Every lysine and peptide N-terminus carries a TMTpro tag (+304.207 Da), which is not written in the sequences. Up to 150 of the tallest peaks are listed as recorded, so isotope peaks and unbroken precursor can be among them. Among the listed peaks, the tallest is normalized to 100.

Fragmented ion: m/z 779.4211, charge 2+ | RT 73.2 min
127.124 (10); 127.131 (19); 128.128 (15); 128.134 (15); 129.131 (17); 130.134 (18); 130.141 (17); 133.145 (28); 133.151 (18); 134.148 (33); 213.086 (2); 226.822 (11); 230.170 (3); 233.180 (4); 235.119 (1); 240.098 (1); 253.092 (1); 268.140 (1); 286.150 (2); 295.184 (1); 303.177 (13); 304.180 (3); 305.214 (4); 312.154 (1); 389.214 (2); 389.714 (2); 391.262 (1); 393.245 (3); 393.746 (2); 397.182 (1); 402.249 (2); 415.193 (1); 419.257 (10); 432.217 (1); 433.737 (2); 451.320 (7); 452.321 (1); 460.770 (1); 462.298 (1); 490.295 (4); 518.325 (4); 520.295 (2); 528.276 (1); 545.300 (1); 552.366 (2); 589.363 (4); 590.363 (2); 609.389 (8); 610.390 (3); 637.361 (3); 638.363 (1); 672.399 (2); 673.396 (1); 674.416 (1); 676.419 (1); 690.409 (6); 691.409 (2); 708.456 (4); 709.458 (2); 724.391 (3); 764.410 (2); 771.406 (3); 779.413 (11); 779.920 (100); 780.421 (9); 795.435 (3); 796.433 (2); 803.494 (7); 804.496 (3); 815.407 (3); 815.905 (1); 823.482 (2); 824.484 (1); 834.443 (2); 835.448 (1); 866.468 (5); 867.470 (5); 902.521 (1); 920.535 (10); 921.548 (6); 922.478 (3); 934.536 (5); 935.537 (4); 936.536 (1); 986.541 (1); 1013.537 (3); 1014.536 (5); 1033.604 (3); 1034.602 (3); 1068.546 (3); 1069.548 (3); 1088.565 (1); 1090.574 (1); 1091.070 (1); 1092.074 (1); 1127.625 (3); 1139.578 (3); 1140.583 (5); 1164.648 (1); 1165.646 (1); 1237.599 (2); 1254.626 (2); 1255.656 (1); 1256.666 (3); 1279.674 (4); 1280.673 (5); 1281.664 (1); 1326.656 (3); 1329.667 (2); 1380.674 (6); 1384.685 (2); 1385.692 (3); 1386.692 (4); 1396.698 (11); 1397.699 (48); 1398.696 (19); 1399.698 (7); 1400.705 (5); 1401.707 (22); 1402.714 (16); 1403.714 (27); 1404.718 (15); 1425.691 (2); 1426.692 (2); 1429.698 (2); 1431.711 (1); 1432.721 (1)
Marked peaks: 134.15 tag reporter, 133.15 tag reporter, 127.13 tag reporter, 130.13 tag reporter, 133.15 tag reporter, 130.14 tag reporter, 129.13 tag reporter, 128.13 tag reporter, 128.13 tag reporter, 303.18 y(2), 779.41 precursor++, 127.12 tag reporter, 419.26 b(1), 866.47 b(6), 867.47 b(6) M+1, 490.30 b(2), 305.21 cleaved tag, 1013.54 b(7), 1068.55 y(9), 637.36 b(3), 795.44 b(5), 1069.55 y(9) M+1, 304.18 y(2) M+1, 724.39 b(4), 1139.58 y(10), 796.43 b(5) M+1, 834.44 y(7), 286.15 y(2)-NH3, 391.26 a(1), 545.30 y(4), 835.45 y(7) M+1, 462.30 a(2), 415.19 y(3)-NH3, 638.36 b(3) M+1, 432.22 y(3), 1255.66 b(9), 528.28 y(4)-NH3
Assignment: NAFSAAFLEQR (99%)
PTMs: only the fixed ones
Elemental formula: C64[13C]7H109N17[15N]2O20
Intensity explained: 36%
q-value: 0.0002
Protein's organism: Bdellovibrio bacteriovorus
Neutral mass: 1556.828 Da
Probably co-isolated: NVATLMVMDHPDVGTK (3+, m/z 779.42): 451.32 y(1), 518.33 b(2), 552.37 y(2), 589.36 b(3), 609.39 y(3), 690.41 b(4), 708.46 y(4), 803.49 b(5), 823.48 y(5), 920.54 y(6), 934.54 b(6), 1033.60 b(7), 1164.65 b(8), 1279.67 b(9)

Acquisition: The sample was obtained from Bdellovibrio bacteriovorus HD100. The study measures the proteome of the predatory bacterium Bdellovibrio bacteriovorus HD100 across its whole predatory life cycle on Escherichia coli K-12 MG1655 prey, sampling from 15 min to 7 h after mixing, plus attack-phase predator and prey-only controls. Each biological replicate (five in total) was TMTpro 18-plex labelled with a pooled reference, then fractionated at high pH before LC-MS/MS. Conditions of this sample: strain: HD100 and K-12 MG1655; material: cell pellet; genotype: wild type; medium: Ca/HEPES buffer. The proteins underwent trypsin digestion. Mass spectrometer used: Orbitrap Fusion Lumos.